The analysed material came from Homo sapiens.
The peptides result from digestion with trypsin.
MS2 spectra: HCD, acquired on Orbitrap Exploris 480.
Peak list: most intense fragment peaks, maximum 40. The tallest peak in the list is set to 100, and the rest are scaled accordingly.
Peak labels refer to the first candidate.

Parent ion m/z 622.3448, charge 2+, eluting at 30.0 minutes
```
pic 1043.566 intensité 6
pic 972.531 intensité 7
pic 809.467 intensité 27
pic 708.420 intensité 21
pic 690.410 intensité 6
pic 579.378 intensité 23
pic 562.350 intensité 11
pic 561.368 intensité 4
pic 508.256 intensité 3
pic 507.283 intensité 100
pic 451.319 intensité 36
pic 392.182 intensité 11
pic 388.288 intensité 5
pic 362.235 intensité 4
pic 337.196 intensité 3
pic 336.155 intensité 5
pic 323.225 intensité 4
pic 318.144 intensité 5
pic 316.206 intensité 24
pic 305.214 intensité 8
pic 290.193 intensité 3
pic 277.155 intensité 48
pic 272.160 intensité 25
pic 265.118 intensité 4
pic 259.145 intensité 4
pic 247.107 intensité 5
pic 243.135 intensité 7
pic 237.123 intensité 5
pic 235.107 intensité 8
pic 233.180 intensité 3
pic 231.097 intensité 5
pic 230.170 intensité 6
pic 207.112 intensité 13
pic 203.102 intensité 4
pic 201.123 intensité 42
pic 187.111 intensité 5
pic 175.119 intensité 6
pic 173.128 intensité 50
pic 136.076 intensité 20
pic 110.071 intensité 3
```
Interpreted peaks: 451.319 (y1 +K[TMTpro]) | 579.378 (y2 +Q) | 708.420 (y3 +E) | 809.467 (y4 +T) | 972.531 (y5 +Y) | 1043.566 (y6 +A) | 201.123 (b2 +TV) | 272.160 (b3 +A) | 561.368 (y2-H2O) | 562.350 (y2-NH3) | 690.410 (y3-H2O) | 173.128 (a2) | 203.102 (TE-CO internal) | 207.112 (AY-CO internal) | 231.097 (TE internal) | 235.107 (AY internal) | 237.123 (YT-CO internal) | 247.107 (YT-H2O internal) | 265.118 (YT internal) | 318.144 (AYT-H2O internal) | 336.155 (AYT internal) | 136.076 (imm Y) | 305.214 (cleaved tag)
Peptide matches:
1) TVAYTEQK[TMTpro] [almost certain, 99%]
Chemical formula: C49[13C]7H91N11[15N]2O18 | Theoretical neutral mass: 1242.6781 Da | Error: -2.4 ppm | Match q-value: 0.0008 | Protein: Protein disulfide-isomerase A3 (PDIA3, P30101) | Protein positions: 219-226 | Taxon: Homo sapiens | Precursor neutral mass: 1242.675 Da | Stretches of unproven order: T1-V2